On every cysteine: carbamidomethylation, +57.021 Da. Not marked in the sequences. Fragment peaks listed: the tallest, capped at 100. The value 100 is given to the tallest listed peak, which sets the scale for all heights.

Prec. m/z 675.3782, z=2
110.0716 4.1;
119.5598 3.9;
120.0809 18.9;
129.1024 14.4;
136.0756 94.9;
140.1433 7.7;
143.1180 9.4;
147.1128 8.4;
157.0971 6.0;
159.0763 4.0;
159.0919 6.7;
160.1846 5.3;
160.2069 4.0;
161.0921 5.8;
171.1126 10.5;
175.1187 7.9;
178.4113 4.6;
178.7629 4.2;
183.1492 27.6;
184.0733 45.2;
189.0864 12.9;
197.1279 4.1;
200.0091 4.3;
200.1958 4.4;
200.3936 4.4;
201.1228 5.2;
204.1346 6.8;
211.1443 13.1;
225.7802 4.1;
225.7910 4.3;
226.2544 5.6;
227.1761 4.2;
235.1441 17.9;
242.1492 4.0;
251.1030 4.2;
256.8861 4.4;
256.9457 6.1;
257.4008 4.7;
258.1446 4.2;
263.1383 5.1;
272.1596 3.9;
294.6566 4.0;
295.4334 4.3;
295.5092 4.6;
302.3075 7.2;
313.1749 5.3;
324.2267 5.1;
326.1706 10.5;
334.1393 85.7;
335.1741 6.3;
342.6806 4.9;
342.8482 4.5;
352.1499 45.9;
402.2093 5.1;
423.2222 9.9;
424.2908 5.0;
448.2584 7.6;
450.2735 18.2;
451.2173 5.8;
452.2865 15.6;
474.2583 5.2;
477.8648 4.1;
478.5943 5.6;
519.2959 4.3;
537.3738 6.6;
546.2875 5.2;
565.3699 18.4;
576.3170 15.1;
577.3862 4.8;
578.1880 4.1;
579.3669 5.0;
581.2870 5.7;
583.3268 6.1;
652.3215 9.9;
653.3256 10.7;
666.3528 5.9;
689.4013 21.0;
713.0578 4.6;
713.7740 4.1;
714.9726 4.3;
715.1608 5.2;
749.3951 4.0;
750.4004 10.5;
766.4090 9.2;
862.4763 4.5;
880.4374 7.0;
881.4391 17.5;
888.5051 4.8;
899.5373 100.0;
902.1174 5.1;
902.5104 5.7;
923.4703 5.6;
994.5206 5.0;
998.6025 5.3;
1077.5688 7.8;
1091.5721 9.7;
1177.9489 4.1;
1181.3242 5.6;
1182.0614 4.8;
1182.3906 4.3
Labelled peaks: 147.1128 is y1+ | 204.1346 is y2+ | 335.1741 is y3+ | 448.2584 is y4+ | 519.2959 is y5+ | 576.3170 is y6+ | 689.4013 is y7+ | 899.5373 is y9+ | 450.2735 is y9++ | 998.6025 is y10+ | 189.0864 is b2+ | 352.1499 is b3+ | 451.2173 is b4+ | 129.1024 is y1-H2O+ | 334.1393 is b3-H2O+ | 161.0921 is a2+ | 423.2222 is a4+ | 143.1180 is internal-IG-CO | 171.1126 is internal-IG | 183.1492 is internal-PI-CO | 197.1279 is internal-VP | 211.1443 is internal-PI | 227.1761 is internal-II | 235.1441 is internal-YV-CO | 242.1492 is internal-IGA | 251.1030 is internal-SY | 263.1383 is internal-YV | 324.2267 is internal-PII | 452.2865 is internal-PIIGA | 565.3699 is internal-PIIGAL | 136.0756 is Imm-Y
Putative IDs:
#1 TSYVPIIGALMGK, high, 99%
Theoretical neutral mass: 1348.7425 Da
Mass error: -0.5 ppm
Share of listed intensity explained: 58%
Bond coverage: 10 of 12
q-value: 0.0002
Source protein: alpha-1,3-glucan synthase (A0A0F7SQK3)
Neutral mass: 1348.742 Da
Order not fixed by the main ion series: T1-S2, P5-I6

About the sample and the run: The sample was taken from Phaffia rhodozyma. The digestion used trypsin. Note that the data were acquired on Q Exactive HF-X with HCD fragmentation.